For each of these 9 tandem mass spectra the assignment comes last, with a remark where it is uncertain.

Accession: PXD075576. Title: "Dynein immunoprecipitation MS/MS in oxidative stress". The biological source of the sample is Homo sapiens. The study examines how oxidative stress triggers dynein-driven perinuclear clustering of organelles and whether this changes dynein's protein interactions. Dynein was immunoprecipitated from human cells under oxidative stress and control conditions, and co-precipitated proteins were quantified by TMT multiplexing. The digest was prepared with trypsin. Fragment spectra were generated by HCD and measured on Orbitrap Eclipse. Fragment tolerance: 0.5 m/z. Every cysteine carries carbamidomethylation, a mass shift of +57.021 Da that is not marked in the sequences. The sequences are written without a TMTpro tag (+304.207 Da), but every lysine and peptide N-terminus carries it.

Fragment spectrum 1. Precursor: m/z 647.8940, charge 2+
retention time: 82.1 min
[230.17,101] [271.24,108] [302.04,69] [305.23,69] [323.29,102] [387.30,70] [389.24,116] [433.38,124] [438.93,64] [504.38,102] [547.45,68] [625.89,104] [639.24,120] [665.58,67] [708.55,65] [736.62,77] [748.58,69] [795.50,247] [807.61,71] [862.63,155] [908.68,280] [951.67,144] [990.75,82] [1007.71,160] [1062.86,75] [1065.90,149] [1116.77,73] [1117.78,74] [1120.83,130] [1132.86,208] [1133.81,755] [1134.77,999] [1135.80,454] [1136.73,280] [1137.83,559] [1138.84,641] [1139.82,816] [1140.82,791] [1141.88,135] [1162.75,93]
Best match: QNTFLVLR, 0.90
Precursor mass error: +0.4 ppm | Order taken from the database: T3-F4
Ions assigned: y3 387.30, y6 748.58, y7 862.63, b1 433.38, b2 547.45, b4 795.50, b5 908.68, b6 1007.71, b7 1120.83, y2-NH3 271.24, b6-NH3 990.75, precursor-H2O 2+ 639.24

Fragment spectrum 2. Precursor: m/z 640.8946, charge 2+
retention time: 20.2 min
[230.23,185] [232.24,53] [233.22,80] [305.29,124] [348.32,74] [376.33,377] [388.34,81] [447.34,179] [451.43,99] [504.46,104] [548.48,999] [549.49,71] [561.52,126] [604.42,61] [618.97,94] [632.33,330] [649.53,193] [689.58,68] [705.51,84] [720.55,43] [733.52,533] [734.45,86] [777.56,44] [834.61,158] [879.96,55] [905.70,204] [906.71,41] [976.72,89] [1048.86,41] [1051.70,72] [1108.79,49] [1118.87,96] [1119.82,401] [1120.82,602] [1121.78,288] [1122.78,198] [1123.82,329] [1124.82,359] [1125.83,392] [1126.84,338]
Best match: AAGGATPK, 0.99
Precursor mass error: +0.1 ppm | Order taken from the database: none
Ions assigned: y1 451.43, y2 548.48, y3 649.53, y4 720.55, y5 777.56, y6 834.61, y7 905.70, b1 376.33, b2 447.34, b3 504.46, b4 561.52, b6 733.52, a1 348.32, a5 604.42, a6 705.51, precursor-H2O 2+ 632.33, y2 isotope 549.49, b6 isotope 734.45, y7 isotope 906.71

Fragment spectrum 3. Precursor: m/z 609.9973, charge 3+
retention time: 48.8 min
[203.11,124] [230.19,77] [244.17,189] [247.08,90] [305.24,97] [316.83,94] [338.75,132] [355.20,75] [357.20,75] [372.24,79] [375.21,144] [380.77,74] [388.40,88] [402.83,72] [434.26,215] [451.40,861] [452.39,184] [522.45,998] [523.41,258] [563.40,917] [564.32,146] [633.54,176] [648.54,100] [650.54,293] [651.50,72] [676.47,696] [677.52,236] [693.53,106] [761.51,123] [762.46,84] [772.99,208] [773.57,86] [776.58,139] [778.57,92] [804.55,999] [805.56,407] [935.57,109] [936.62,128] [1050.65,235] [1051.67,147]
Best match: EELQMDQQAK, 0.99
Precursor mass error: +0.4 ppm | Order taken from the database: none
Ions assigned: y1 451.40, y2 522.45, y3 650.54, y4 778.57, y8 2+ 633.54, b1 434.26, b2 563.40, b3 676.47, b3 2+ 338.75, b4 804.55, b4 2+ 402.83, b5 935.57, b6 1050.65, y4-NH3 761.51, a3 648.54, a4 776.58, y1 isotope 452.39, y2 isotope 523.41, b2 isotope 564.32, y3 isotope 651.50, b3 isotope 677.52, b4 isotope 805.56, b6 isotope 1051.67

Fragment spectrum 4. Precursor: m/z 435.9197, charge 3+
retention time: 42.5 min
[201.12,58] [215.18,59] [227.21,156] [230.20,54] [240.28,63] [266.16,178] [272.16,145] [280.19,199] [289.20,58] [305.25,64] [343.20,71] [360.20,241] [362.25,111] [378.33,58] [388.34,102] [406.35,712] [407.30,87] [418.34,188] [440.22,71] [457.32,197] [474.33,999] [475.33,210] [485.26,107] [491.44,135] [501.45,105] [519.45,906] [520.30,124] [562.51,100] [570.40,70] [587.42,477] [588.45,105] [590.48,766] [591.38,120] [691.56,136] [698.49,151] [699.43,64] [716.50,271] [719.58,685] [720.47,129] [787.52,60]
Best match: TLAEINANR, 0.99
Precursor mass error: -0.0 ppm | Order taken from the database: N8-R9
Ions assigned: y2 289.20, y3 360.20, y4 474.33, y5 587.42, y6 716.50, y7 787.52, b1 406.35, b2 519.45, b3 590.48, b4 719.58, y3-NH3 343.20, y4-NH3 457.32, y5-NH3 570.40, y6-H2O 698.49, b2-H2O 501.45, a1 378.33, a2 491.44, a3 562.51, b1 isotope 407.30, y4 isotope 475.33, b2 isotope 520.30, y5 isotope 588.45, b3 isotope 591.38, b4 isotope 720.47

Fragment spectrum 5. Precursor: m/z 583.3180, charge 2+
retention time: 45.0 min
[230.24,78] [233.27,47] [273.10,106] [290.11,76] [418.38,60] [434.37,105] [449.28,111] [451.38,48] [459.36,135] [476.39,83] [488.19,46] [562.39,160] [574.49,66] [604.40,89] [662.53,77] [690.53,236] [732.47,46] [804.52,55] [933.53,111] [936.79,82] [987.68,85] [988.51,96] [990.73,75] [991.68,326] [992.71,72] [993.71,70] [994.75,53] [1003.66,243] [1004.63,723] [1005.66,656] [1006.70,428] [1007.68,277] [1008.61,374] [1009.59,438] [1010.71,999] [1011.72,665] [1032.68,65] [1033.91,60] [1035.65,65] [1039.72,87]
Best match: GSLQWDR, 0.90
Precursor mass error: +0.2 ppm | Order taken from the database: none
Ions assigned: y2 290.11, y3 476.39, y4 604.40, y6 804.52, b2 449.28, b3 562.39, b4 690.53, b6 991.68, y2-NH3 273.10, y3-NH3 459.36, a4 662.53, precursor-H2O 2+ 574.49, b6 isotope 992.71

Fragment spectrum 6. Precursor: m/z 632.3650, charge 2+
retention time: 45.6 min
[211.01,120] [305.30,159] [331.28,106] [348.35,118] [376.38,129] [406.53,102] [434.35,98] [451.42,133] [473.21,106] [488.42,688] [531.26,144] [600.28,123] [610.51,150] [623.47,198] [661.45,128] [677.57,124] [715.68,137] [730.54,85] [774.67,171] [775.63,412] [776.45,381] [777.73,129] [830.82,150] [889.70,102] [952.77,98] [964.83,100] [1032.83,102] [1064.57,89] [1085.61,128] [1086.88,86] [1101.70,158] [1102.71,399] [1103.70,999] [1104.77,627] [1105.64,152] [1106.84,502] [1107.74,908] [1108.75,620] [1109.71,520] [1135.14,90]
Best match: EVQDLTVR, 0.90
Precursor mass error: -0.0 ppm | Order taken from the database: V2-Q3, T6-R8
Ions assigned: y4 488.42, b1 434.35, b3 661.45, b5 889.70, precursor-H2O 2+ 623.47

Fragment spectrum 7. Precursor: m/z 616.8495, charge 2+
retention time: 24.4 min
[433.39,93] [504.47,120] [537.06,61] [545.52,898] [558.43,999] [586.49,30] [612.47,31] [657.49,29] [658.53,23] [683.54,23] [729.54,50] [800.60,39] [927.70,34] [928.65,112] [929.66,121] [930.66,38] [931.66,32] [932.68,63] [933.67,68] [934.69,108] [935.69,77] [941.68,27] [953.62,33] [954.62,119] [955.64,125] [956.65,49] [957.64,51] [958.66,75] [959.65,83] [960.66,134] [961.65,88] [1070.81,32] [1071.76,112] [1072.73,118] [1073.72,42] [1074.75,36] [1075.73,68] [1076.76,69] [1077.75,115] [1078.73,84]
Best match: AQPQLSER, 0.55
Ions assigned: b6 929.66, b2 or y4 504.47, b6 isotope 930.66

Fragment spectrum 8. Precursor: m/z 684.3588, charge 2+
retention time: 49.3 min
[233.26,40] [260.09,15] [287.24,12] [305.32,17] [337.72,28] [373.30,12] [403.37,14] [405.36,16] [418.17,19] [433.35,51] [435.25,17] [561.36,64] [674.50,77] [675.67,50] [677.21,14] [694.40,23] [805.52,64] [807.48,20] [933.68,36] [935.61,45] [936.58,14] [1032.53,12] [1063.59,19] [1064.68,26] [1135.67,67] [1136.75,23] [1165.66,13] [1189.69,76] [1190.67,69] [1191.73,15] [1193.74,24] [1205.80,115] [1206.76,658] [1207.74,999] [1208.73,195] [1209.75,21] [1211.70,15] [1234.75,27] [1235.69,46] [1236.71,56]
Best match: QQLMQMER, 0.90
Precursor mass error: +0.6 ppm | Order taken from the database: none
Ions assigned: y3 435.25, y5 694.40, y7 935.61, b1 433.35, b2 561.36, b3 674.50, b4 805.52, b5 933.68, b6 1064.68, b7 1193.74, a1 405.36, y7 isotope 936.58

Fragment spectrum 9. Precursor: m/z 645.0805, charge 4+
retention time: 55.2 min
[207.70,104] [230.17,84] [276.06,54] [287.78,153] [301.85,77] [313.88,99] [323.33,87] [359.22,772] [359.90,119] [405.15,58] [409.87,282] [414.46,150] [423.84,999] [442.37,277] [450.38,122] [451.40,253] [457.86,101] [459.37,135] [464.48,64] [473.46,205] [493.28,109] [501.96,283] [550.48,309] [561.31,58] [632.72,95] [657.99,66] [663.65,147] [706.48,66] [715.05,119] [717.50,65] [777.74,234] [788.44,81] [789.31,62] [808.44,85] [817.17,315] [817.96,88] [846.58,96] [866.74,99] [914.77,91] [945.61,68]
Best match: HCDEVGFNAEEAHNIVK, 0.99
Precursor mass error: -0.4 ppm | Order taken from the database: A9-A12
Ions assigned: y1 451.40, y2 550.48, y2 2+ 276.06, y3 663.65, y4 777.74, y5 914.77, y5 2+ 457.86, y9 2+ 657.99, y10 2+ 715.05, y12 2+ 817.17, y13 2+ 866.74, b1 442.37, b2 2+ 301.85, b3 717.50, b3 2+ 359.22, b4 846.58, b4 2+ 423.84, b5 945.61, b5 2+ 473.46, b6 2+ 501.96, b8 2+ 632.72, a1 414.46